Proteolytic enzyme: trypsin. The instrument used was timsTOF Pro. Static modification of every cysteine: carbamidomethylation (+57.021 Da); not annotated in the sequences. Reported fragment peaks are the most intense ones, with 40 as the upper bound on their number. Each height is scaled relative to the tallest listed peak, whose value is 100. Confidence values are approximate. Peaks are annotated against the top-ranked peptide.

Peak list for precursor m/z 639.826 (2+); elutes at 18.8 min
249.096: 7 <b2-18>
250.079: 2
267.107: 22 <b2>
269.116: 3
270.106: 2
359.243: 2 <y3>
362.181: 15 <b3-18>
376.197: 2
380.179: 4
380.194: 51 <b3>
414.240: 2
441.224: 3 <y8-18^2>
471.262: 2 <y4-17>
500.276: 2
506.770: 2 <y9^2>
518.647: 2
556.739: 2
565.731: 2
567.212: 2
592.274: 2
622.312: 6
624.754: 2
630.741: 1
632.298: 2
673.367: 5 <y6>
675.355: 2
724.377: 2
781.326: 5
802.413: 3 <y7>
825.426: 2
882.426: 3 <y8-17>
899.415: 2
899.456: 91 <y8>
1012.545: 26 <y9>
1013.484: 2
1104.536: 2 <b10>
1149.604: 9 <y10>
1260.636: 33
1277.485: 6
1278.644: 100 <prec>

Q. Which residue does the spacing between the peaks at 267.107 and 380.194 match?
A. A residue mass of 113.084, that of leucine or isoleucine (L/I), matches the observed gap of 113.087.

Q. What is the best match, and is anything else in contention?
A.
1) EHLPENAEIAR | almost certain, 99%